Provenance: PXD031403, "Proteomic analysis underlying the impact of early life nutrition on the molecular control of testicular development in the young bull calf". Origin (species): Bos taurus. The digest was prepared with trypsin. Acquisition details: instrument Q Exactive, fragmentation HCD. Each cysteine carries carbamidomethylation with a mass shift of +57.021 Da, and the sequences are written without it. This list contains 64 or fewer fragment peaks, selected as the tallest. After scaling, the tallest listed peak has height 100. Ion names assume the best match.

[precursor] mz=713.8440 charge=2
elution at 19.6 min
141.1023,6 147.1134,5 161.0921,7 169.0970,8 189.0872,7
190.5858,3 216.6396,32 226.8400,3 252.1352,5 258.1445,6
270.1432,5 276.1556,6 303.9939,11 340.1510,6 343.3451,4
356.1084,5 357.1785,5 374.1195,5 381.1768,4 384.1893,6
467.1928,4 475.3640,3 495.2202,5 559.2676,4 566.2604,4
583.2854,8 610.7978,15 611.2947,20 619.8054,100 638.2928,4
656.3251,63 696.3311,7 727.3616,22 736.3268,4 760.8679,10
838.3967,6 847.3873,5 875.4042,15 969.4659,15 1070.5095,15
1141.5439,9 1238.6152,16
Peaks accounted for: 147.1134 -> y1 +K, 276.1556 -> y2 +E, 559.2676 -> y5 +GPE, 656.3251 -> y6 +P, 727.3616 -> y7 +A, 969.4659 -> y9 +NQ, 1070.5095 -> y10 +T, 1141.5439 -> y11 +A, 1238.6152 -> y12 +P, 619.8054 -> y12^2, 189.0872 -> b2 +TS, 357.1785 -> b4 +PA, 838.3967 -> y8-NH3, 610.7978 -> y12-H2O^2, 611.2947 -> y12-NH3^2, 161.0921 -> a2, 258.1445 -> a3, 141.1023 -> internal-PA-CO, 169.0970 -> internal-PA, 252.1352 -> internal-PGP, 270.1432 -> internal-PAT, 381.1768 -> internal-PGPE, 384.1893 -> internal-PATN, 583.2854 -> internal-PATNQA
Rank 1: TSPATNQAPGPEEK
Certainty: very high
PTMs: none
Theoretical neutral mass: 1425.6736 Da
Intensity explained: 74%
Bond coverage: 9 of 13
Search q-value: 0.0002
Precursor neutral mass: 1425.673 Da